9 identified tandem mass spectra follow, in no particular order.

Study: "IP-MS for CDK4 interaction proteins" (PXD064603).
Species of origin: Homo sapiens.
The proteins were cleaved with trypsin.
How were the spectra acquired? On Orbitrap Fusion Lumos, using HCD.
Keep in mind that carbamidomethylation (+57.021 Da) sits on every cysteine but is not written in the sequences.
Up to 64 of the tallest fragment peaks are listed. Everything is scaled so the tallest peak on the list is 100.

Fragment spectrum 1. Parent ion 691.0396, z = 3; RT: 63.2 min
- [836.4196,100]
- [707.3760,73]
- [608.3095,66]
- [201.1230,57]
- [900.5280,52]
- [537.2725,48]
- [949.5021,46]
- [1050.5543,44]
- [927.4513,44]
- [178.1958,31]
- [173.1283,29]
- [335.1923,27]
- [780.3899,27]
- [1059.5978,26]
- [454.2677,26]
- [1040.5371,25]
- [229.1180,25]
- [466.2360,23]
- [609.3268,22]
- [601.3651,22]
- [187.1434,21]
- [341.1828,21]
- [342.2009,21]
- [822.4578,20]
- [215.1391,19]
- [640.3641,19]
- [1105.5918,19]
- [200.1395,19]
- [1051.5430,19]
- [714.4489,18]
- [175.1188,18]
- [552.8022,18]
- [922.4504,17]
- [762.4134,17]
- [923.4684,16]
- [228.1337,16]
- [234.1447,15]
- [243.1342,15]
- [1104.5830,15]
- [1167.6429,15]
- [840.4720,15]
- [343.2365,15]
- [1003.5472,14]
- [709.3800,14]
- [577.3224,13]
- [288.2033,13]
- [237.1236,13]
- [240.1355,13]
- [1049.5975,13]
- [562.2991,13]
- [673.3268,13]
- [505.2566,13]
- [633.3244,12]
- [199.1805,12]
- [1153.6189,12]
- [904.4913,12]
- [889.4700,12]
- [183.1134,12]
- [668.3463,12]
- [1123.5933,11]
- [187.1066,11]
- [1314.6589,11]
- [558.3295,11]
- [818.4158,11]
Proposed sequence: VTGLTALTTYTIEVAAMTSK (0.99)
Error: +2.5 ppm
Precursor neutral mass: 2070.097 Da
Residues whose order the peaks leave open: V1-T2, G3-T8, T9-Y10, S19-K20
Ions assigned: 173.13 a2, 183.11 b2-H2O, 187.14 internal-LT-CO, 201.12 b2, 215.14 internal-LT, 229.12 internal-EV, 234.14 y2, 240.14 b3-H2O, 243.13 internal-IE, 335.19 y3, 342.20 internal-IEV, 454.27 b5-H2O, 466.24 y4, 537.27 y5, 608.31 y6, 707.38 y7, 818.42 y8-H2O, 836.42 y8, 840.47 b9-H2O, 949.50 y9, 1003.55 b10-H2O, 1050.55 y10, 1104.58 b11-H2O, 1105.59 b11-H2O 13C, 1314.66 y12

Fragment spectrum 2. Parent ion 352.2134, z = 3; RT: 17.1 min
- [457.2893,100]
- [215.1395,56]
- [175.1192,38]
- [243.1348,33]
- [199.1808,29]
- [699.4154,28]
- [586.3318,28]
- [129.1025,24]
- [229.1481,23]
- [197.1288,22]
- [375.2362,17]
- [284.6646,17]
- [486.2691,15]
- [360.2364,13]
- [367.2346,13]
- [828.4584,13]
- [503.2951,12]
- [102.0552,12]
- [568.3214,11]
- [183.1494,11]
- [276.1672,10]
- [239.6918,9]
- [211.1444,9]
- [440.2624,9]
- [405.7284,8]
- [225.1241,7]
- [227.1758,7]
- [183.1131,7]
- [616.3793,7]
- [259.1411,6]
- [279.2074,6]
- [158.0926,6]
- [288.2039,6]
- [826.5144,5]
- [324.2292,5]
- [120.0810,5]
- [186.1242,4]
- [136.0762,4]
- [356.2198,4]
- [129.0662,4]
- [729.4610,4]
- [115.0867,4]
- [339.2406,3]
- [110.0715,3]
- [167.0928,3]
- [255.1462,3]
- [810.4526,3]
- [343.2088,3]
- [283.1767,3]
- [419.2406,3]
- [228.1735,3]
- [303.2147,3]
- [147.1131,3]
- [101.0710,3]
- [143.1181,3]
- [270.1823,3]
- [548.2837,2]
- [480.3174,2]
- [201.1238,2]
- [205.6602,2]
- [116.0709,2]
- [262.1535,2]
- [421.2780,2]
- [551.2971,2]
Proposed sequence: LLEIEPGKR (0.99)
Error: +0.1 ppm
Precursor neutral mass: 1053.618 Da
Residues whose order the peaks leave open: none
Ions assigned: 102.06 immonium E, 158.09 y1-NH3, 175.12 y1, 186.12 internal-GK, 199.18 a2, 215.14 internal-LE-CO, 225.12 internal-LE-H2O, 227.18 b2, 229.15 y4^2+, 243.13 internal-LE, 283.18 internal-PGK, 284.66 y5-H2O^2+, 303.21 y2, 343.21 y3-NH3, 356.22 b3, 360.24 y3, 405.73 y7-H2O^2+, 440.26 y4-NH3, 457.29 y4, 568.32 y5-H2O, 586.33 y5, 699.42 y6, 810.45 y7-H2O, 828.46 y7

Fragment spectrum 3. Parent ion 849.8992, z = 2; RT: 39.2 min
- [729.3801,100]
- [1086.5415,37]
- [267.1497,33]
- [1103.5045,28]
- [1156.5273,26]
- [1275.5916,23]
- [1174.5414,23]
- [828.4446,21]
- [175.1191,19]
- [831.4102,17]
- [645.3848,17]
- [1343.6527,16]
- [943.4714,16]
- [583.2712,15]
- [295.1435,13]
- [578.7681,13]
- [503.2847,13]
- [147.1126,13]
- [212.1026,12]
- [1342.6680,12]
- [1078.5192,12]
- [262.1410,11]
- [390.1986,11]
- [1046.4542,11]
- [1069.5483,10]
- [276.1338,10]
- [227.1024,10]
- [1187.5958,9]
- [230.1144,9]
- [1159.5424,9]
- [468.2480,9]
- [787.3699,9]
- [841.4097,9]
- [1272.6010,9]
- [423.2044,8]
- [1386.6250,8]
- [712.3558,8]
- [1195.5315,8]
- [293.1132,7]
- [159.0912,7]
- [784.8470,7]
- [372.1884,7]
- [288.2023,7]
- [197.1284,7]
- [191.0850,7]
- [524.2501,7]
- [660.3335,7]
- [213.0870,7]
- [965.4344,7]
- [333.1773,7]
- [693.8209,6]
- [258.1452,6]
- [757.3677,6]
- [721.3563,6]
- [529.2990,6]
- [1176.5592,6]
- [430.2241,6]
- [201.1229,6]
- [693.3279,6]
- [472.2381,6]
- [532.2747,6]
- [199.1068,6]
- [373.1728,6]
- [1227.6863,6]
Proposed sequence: FFQTACDVPELQDK picked at isotope +1 (0.90)
Precursor neutral mass: 1697.784 Da (M+1 peak)
Residues whose order the peaks leave open: P9-E10
Ions assigned: 147.11 y1, 197.13 internal-VP, 199.11 internal-PE-CO, 212.10 internal-QT-H2O, 227.10 internal-PE, 230.11 internal-QT, 262.14 y2, 267.15 a2, 276.13 internal-FQ, 295.14 b2, 372.19 y3-H2O, 373.17 y3-NH3, 390.20 y3, 423.20 b3, 468.25 internal-PELQ, 472.24 y8^2+, 503.28 y4, 524.25 b4, 578.77 y10-H2O^2+, 583.27 internal-PELQD, 693.33 y12-H2O^2+, 693.82 y12-NH3^2+, 712.36 y6-NH3, 729.38 y6, 828.44 y7, 943.47 y8, 1103.50 y9, 1156.53 y10-H2O, 1174.54 y10, 1275.59 y11, 1386.63 y12-NH3

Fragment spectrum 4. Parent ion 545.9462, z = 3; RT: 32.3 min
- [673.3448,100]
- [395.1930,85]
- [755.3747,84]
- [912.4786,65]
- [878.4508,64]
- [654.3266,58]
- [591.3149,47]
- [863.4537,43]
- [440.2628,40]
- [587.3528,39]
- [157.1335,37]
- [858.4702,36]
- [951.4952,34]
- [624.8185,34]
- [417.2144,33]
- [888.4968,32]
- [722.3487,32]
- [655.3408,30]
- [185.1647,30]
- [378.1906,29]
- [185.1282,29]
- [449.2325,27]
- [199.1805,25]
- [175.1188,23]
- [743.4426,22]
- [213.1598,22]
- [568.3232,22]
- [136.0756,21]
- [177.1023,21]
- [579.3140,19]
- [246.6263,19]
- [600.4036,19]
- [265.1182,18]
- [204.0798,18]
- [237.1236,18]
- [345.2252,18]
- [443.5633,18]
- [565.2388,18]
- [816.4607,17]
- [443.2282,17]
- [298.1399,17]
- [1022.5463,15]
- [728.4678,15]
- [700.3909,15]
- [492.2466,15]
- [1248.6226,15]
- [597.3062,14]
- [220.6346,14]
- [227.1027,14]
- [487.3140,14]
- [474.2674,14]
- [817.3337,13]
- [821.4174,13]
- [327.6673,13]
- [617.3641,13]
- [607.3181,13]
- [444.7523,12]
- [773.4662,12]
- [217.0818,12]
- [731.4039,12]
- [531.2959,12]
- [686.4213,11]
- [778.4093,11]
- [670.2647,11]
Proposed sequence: TYFLQAGEASGAPPAR (0.90)
Error: +7.0 ppm
Precursor neutral mass: 1634.817 Da
Residues whose order the peaks leave open: T1-Y2, F3-Q5, A6-A9, G11-A12, P13-A15
Ions assigned: 136.08 immonium Y, 175.12 y1, 220.63 y4^2+, 237.12 a2, 265.12 b2, 440.26 y4, 492.25 y11^2+, 568.32 y6, 655.34 y7

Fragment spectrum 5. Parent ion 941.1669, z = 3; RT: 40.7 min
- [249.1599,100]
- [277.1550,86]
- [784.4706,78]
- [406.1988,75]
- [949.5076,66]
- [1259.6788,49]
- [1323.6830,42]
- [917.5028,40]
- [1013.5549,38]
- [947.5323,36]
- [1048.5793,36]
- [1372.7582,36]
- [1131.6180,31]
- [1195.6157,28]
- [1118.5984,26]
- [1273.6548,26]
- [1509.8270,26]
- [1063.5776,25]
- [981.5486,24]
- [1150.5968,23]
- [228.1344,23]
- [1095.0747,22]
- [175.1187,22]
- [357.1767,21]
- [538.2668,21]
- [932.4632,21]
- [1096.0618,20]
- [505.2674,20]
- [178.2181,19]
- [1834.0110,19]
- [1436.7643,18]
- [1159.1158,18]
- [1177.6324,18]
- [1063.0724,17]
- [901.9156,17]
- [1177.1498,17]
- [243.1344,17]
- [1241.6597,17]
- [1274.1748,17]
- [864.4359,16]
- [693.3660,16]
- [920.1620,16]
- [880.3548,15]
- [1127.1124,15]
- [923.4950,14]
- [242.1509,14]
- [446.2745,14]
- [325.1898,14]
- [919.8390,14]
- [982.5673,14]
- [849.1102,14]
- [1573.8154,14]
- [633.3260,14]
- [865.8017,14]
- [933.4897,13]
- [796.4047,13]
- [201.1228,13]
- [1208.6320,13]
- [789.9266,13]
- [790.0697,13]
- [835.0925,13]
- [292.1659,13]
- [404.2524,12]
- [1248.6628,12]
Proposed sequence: YLEVQYKPQVHIQM(ox)TYPLQGLTR (0.99)
Error: +5.5 ppm
Precursor neutral mass: 2820.479 Da
Residues whose order the peaks leave open: Y1-L2, P8-V10, P17-Q19, G20-L21
Ions assigned: 175.12 y1, 228.13 internal-VQ, 242.15 internal-IQ, 243.13 internal-LE, 249.16 a2, 277.16 b2, 292.17 internal-YK, 325.19 internal-PQV, 357.18 internal-EVQ, 406.20 b3, 446.27 y4, 505.27 b4, 633.33 b5, 693.37 b11^2+, 784.47 y7, 849.11 y21^3+, 917.50 y16-CH4SO^2+, 947.53 y8, 949.51 y16^2+, 981.55 y17-CH4SO^2+, 1013.55 y17^2+, 1048.58 y9, 1095.07 y18^2+, 1127.11 y19-CH4SO^2+, 1131.62 y10-CH4SO, 1150.60 y19-NH3^2+, 1159.12 y19^2+, 1195.62 y10, 1208.63 y20^2+, 1248.66 b10, 1259.68 y11-CH4SO, 1273.65 b21^2+, 1323.68 y11, 1372.76 y12-CH4SO, 1436.76 y12, 1509.83 y13-CH4SO, 1573.82 y13, 1834.01 y16-CH4SO

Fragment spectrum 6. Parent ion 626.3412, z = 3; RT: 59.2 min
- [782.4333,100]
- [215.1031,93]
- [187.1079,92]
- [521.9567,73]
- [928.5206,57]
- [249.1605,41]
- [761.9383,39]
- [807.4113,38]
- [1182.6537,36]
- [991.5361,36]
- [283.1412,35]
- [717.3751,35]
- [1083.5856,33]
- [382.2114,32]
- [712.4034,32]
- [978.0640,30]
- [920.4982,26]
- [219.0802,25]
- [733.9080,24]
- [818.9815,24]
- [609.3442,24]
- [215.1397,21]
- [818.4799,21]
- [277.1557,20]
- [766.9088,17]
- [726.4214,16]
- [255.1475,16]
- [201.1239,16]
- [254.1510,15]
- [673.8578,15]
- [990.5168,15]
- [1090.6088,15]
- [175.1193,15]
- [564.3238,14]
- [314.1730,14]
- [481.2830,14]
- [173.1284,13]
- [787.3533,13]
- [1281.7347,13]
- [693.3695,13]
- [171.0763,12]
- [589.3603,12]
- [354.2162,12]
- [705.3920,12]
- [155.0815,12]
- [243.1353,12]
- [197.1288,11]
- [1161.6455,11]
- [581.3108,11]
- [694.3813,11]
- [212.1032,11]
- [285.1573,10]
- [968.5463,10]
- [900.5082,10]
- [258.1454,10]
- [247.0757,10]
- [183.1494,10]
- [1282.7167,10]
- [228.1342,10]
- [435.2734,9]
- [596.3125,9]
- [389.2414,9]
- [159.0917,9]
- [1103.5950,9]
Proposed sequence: DVVPGGAVVDEIHSLIEK (0.99)
Error: +4.0 ppm
Precursor neutral mass: 1876.002 Da
Residues whose order the peaks leave open: D1-V2, G6-A7, E11-I12, S14-L15, I16-K18
Ions assigned: 187.11 a2, 212.10 internal-PGG, 215.10 b2, 228.13 internal-GAV, 254.15 internal-VPG, 258.15 y2-H2O, 283.14 internal-PGGA, 285.16 internal-GGAV, 314.17 b3, 382.21 internal-PGGAV, 389.24 y3, 481.28 internal-PGGAVV, 521.96 y15^3+, 589.36 y5, 596.31 b7, 705.39 y13^2+, 726.42 y6, 733.91 y14^2+, 782.43 y15^2+, 968.55 y8, 1083.59 y9, 1182.65 y10, 1281.73 y11

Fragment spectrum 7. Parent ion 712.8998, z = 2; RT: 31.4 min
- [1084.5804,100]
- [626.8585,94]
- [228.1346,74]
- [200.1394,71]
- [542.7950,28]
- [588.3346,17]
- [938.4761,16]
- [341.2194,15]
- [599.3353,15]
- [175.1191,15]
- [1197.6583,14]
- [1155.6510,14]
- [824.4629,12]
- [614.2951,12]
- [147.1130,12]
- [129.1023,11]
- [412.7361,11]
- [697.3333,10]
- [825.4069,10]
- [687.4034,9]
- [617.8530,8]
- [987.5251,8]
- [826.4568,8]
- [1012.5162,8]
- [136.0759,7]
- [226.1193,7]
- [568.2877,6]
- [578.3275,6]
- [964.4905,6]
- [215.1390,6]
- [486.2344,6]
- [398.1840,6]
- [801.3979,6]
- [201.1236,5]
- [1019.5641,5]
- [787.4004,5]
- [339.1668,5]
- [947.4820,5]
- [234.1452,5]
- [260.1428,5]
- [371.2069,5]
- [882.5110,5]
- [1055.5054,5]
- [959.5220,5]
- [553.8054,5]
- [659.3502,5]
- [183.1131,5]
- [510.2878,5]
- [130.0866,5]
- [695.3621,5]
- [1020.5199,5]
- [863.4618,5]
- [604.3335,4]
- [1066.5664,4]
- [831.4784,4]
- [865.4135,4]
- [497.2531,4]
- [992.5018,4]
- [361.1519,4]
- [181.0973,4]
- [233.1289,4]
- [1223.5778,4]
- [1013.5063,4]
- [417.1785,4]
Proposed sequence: NIIPYHVAEQLK (0.99)
Error: +1.9 ppm
Precursor neutral mass: 1423.785 Da
Residues whose order the peaks leave open: N1-I2, A8-L11
Ions assigned: 129.10 y1-H2O, 130.09 y1-NH3, 136.08 immonium Y, 147.11 y1, 200.14 a2, 228.13 b2, 341.22 b3, 398.18 internal-PYH, 412.74 y7^2+, 497.25 internal-PYHV, 542.80 y9^2+, 568.29 internal-PYHVA, 588.33 y5, 599.34 y10^2+, 687.40 y6, 697.33 internal-PYHVAE, 824.46 y7, 987.53 y8, 1020.52 b9-NH3, 1066.57 y9-H2O, 1084.58 y9, 1197.66 y10

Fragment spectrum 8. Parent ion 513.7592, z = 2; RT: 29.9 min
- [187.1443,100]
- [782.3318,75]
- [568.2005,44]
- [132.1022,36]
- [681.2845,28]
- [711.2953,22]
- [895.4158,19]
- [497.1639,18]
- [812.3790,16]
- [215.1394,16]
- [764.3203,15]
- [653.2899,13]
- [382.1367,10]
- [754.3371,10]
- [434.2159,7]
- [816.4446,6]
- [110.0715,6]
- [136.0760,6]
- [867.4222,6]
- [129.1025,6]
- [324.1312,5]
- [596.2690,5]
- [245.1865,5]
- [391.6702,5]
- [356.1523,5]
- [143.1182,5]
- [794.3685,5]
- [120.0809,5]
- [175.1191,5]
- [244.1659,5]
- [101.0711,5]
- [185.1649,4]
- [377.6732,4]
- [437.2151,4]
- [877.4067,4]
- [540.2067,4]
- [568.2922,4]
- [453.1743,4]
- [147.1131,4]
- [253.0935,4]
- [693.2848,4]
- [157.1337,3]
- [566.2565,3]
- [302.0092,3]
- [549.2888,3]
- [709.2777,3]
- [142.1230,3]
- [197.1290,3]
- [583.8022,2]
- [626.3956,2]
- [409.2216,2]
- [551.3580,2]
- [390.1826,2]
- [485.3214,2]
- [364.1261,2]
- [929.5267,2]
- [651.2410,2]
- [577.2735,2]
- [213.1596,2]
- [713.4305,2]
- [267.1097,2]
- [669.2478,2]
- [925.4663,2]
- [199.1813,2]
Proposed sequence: TIDEHDAII (0.99)
Error: +0.9 ppm
Precursor neutral mass: 1025.504 Da
Residues whose order the peaks leave open: D3-H5
Ions assigned: 110.07 immonium H, 132.10 y1, 187.14 a2, 197.13 b2-H2O, 215.14 b2, 245.19 y2, 253.09 internal-HD, 267.11 internal-EH, 324.13 internal-HDA, 356.15 b6^2+, 364.13 internal-DEH-H2O, 382.14 internal-DEH, 391.67 b7^2+, 437.22 internal-HDAI, 453.17 internal-EHDA, 497.16 internal-DEHD, 596.27 b5, 693.28 b6-H2O, 711.30 b6, 754.34 a7, 764.32 b7-H2O, 782.33 b7, 794.37 y7-H2O, 812.38 y7, 867.42 a8, 877.41 b8-H2O, 895.42 b8, 925.47 y8

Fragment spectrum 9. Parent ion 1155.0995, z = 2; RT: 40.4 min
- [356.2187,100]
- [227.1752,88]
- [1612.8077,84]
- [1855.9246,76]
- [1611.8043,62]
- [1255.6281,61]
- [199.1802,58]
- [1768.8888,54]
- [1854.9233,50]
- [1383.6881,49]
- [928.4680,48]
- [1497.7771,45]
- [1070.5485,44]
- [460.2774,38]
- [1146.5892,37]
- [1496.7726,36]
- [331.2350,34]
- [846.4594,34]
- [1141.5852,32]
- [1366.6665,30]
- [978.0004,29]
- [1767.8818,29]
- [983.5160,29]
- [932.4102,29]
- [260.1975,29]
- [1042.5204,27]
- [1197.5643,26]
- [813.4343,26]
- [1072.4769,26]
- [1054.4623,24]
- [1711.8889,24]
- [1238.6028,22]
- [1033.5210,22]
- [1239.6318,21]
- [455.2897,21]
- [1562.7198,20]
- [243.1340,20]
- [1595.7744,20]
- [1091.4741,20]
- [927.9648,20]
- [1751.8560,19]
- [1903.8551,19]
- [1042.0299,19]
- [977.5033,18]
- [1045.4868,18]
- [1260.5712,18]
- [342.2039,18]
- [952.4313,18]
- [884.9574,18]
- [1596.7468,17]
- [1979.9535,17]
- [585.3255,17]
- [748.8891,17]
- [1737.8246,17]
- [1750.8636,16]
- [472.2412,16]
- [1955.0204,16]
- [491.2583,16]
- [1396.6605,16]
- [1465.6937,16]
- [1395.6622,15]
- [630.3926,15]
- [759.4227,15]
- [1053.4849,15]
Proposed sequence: ILEVSGVDLQNASHSEAVEAIK (0.99)
Error: -2.9 ppm
Precursor neutral mass: 2308.184 Da
Residues whose order the peaks leave open: G6-V7, E16-A17, I21-K22
Ions assigned: 199.18 a2, 227.18 b2, 243.13 internal-LE, 260.20 y2, 331.24 y3, 342.20 internal-LEV, 356.22 b3, 455.29 b4, 460.28 y4, 748.89 y14^2+, 759.42 y7, 813.43 b8, 846.46 y8, 927.96 y18^2+, 977.50 y19^2+, 978.00 y19^2+ 13C, 983.52 y9, 1042.03 y20^2+, 1070.55 y10, 1141.59 y11, 1146.59 p-NH3^2+, 1238.60 y12-NH3, 1255.63 y12, 1366.67 y13-NH3, 1383.69 y13, 1496.77 y14, 1497.78 y14 13C, 1611.80 y15, 1612.81 y15 13C, 1750.86 b17, 1751.86 b17 13C, 1767.88 y17, 1768.89 y17 13C, 1854.92 y18, 1855.92 y18 13C